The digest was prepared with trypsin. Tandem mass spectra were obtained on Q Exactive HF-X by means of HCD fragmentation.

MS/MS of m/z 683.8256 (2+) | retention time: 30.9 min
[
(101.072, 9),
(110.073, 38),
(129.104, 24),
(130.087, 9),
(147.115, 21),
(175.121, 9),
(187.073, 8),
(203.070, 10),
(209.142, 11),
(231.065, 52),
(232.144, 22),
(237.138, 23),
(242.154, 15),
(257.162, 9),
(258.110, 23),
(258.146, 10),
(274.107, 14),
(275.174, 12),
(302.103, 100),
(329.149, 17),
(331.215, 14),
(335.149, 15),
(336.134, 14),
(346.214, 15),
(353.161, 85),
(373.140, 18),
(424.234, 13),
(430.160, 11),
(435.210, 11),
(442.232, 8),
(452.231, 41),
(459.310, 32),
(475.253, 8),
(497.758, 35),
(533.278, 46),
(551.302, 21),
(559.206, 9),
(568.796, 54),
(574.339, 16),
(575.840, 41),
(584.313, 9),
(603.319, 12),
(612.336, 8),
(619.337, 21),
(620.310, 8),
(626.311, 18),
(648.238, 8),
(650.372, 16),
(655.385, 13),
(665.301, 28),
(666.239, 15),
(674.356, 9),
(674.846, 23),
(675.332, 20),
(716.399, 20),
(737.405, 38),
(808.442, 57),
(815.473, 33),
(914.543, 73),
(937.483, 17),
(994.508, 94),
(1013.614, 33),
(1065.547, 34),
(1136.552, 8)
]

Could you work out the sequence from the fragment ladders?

The neutral mass is 1365.637 Da for the 2+ precursor at m/z 683.8256.

From the C-terminus, the y series, with water plus one proton (19.018) as its origin:
y1 175.121: +156.103 = R
y2 232.144: +57.023 = G
y3 331.215: +99.071 = V
y4 459.310: +128.095 = K
y5 574.339: +115.029 = D
y6 737.405: +163.066 = Y
y7 808.442: +71.037 = A
y8 937.483: +129.041 = E
y9 994.508: +57.025 = G
y10 1065.547: +71.039 = A
MH+ - last y ion: 301.10 = perhaps D + W (order unknown)

b fragments, read from the N-terminus, starting with one proton (1.007):
b2 231.065: +230.058 = a gap consistent with D + D
b3 302.103: +71.038 = A
b4 373.140: +71.037 = A
b5 430.160: +57.020 = G
b6 559.206: +129.046 = E

From these steps alone: {230.058}AAGEAYDKVGR.

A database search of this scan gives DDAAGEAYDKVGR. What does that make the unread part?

- DD: calculated 230.054, observed 230.058
Peptide mass: 1365.616 Da (calculated).

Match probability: 99%
Annotated peaks:
m/z 175.121: y1
m/z 232.144: y2
m/z 331.215: y3
m/z 459.310: y4
m/z 574.339: y5
m/z 737.405: y6
m/z 808.442: y7
m/z 937.483: y8
m/z 994.508: y9
m/z 497.758: y9++
m/z 1065.547: y10
m/z 533.278: y10++
m/z 568.796: y11++
m/z 626.311: y12++
m/z 231.065: b2
m/z 302.103: b3
m/z 373.140: b4
m/z 430.160: b5
m/z 559.206: b6
m/z 203.070: a2
m/z 274.107: a3
m/z 187.073: int. DA
m/z 258.110: int. DAA
m/z 329.149: int. AAGE
Likely also present: TNHVVVIQEAQK (2+, m/z 683.39): y1 147.115, y2 275.174, y3 346.214, b3 353.161, b4 452.231, b5 551.302, y5 603.319, b6 650.372, y6 716.399, y7 815.473, y8 914.543, y9 1013.614